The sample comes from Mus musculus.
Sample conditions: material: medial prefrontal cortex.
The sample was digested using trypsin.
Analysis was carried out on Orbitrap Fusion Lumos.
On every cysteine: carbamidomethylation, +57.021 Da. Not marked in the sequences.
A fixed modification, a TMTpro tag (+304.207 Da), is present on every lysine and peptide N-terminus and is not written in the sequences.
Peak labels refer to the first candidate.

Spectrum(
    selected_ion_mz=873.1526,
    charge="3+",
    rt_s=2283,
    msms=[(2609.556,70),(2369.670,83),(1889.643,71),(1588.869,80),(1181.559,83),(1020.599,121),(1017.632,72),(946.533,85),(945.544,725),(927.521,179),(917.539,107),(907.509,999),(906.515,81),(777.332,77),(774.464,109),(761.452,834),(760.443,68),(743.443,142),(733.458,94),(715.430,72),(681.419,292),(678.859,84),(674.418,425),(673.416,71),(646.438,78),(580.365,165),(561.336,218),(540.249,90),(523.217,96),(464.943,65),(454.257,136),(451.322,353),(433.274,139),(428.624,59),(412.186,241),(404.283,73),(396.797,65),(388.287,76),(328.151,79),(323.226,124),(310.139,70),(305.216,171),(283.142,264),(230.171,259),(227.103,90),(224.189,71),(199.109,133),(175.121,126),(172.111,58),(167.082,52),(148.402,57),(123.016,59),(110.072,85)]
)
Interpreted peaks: 907.509 -> y5, 761.452 -> b4, 945.544 -> b6, 674.418 -> b3, 451.322 -> y1, 681.419 -> y3, 283.142 -> int. PGQ, 412.186 -> int. PGQE, 561.336 -> b2, 927.521 -> b6-H2O, 305.216 -> whole tag, 580.365 -> y2, 743.443 -> b4-H2O, 433.274 -> b1, 454.257 -> y5 2+, 199.109 -> int. PE-CO, 1020.599 -> y6, 917.539 -> a6, 733.458 -> a4, 227.103 -> int. PE, 328.151 -> int. PET, 310.139 -> int. PET-H2O
Candidate sequences:
#1 QQLSPSPGQEAGILPETEK, probability 0.99
Chemical formula: C102[13C]14H191N25[15N]4O38 | Calculated mass: 2616.4256 Da | Precursor mass error: +4.0 ppm | Cleavages seen: 10 of 18 | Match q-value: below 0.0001 | Protein: Cytoplasmic polyadenylation element-binding protein 4 (Cpeb4, Q7TN98) | Protein's organism: Mus musculus